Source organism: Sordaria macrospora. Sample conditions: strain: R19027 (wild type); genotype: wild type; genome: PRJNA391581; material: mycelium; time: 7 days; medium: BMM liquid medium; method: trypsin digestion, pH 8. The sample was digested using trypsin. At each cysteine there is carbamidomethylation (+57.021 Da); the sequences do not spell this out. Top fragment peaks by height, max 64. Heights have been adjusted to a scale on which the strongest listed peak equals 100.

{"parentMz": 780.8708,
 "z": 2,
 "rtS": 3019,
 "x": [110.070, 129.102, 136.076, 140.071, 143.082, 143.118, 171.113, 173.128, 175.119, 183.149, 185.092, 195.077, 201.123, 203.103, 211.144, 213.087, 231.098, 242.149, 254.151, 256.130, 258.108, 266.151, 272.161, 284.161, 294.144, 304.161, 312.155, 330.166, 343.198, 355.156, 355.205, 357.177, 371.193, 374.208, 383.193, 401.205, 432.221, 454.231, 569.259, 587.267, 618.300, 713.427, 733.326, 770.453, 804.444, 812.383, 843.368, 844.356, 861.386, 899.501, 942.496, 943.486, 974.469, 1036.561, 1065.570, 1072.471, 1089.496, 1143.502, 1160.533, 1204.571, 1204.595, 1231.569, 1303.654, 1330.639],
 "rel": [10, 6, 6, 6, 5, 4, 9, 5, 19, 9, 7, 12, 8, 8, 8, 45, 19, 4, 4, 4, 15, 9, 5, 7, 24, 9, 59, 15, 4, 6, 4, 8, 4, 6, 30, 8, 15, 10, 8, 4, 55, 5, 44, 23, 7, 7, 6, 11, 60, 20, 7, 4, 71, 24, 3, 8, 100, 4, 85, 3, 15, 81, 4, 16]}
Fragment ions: 143.082 = internal AA; 143.118 = internal VA-28; 171.113 = internal VA; 173.128 = internal TV-28; 175.119 = y1; 201.123 = internal TV; 203.103 = a2; 213.087 = b2-18; 231.098 = b2; 242.149 = internal LQ; 254.151 = internal TVA-18; 258.108 = internal QE; 272.161 = internal TVA; 304.161 = y2; 312.155 = b3-18; 330.166 = b3; 343.198 = internal TVAA; 357.177 = internal DLQ; 371.193 = internal AADL; 383.193 = b4-18; 401.205 = b4; 432.221 = y3; 454.231 = b5-18; 569.259 = b6-18; 587.267 = b6; 618.300 = y4; 733.326 = y5; 843.368 = y6-18; 844.356 = y6-17; 861.386 = y6; 974.469 = y7; 1072.471 = y8-17; 1089.496 = y8; 1143.502 = y9-17; 1160.533 = y9; 1231.569 = y10; 1330.639 = y11
Top hit: ETVAADLQDWQER 99%
PTMs: none
Formula: C66H101N19O25
Monoisotopic mass: 1559.7216 Da
Source protein: Uncharacterized protein (SMACR_08016, A0A8S8ZWG8)
Residues: 395-407
Neutral mass: 1559.727 Da
Order not fixed by the main ion series: E1-T2